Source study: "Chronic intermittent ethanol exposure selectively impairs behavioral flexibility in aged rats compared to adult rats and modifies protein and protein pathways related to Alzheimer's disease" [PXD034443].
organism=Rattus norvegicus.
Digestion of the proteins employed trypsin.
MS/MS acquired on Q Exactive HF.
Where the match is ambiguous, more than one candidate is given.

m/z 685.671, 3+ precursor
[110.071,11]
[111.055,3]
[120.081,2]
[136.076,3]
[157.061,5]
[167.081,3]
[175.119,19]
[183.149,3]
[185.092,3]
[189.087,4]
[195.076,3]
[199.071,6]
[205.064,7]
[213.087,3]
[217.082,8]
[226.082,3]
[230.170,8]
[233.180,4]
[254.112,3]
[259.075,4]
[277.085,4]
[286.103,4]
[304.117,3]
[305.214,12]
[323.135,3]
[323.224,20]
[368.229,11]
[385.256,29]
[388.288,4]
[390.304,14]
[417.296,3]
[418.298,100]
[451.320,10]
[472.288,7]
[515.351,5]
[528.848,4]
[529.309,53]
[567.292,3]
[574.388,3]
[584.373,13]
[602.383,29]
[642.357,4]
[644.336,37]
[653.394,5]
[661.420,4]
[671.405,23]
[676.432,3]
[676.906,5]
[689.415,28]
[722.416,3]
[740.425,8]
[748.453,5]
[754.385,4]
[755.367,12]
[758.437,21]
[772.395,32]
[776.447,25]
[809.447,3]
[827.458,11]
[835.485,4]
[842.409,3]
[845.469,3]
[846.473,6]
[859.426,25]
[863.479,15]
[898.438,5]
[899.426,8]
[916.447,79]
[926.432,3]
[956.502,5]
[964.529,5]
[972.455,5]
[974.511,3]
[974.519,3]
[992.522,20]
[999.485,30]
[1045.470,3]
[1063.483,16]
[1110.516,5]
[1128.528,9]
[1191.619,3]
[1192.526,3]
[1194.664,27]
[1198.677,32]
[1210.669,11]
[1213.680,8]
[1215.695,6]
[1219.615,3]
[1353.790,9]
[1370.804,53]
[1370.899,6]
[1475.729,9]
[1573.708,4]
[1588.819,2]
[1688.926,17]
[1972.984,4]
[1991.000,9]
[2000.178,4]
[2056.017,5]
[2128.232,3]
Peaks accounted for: 167.081 int. PS-H2O | 175.119 y(1) | 185.092 int. PS | 189.087 int. SE-CO | 199.071 int. SE-H2O | 205.064 int. M(+15.99)G | 217.082 int. SE | 259.075 int. EM(+15.99)-H2O | 277.085 int. EM(+15.99) | 305.214 tag ion | 368.229 y(3)-NH3 | 385.256 y(3) | 390.304 a(1) | 418.298 b(1) | 472.288 y(4) | 515.351 b(2) | 529.309 y(5) | 574.388 a(3) | 584.373 b(3)-H2O | 602.383 b(3) | 644.336 y(6) | 661.420 a(4) | 671.405 b(4)-H2O | 689.415 b(4) | 748.453 a(5) | 754.385 y(7)-H2O | 755.367 y(7)-NH3 | 758.437 b(5)-H2O | 772.395 y(7) | 776.447 b(5) | 835.485 a(6) | 845.469 b(6)-H2O | 859.426 y(8) | 863.479 b(6) | 898.438 y(9)-H2O | 899.426 y(9)-NH3 | 916.447 y(9) | 964.529 a(7) | 974.511 b(7)-H2O | 992.522 b(7) | 999.485 y(10)-CH4SO | 1045.470 y(10)-H2O | 1063.483 y(10) | 1128.528 y(11)-CH4SO | 1192.526 y(11) | 1219.615 b(10)-CH4SO | 1573.708 y(16)-CH4SO
Ranked matches:
1) (+304.21)-LPSSSSEM(+15.99)GSQDGSPLR (prob. 99%)
Formula: C77[13C]7H140N22[15N]2O33S; Cleavages seen: 15 of 16; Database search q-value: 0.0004; Order not fixed by the main ion series: P15-L16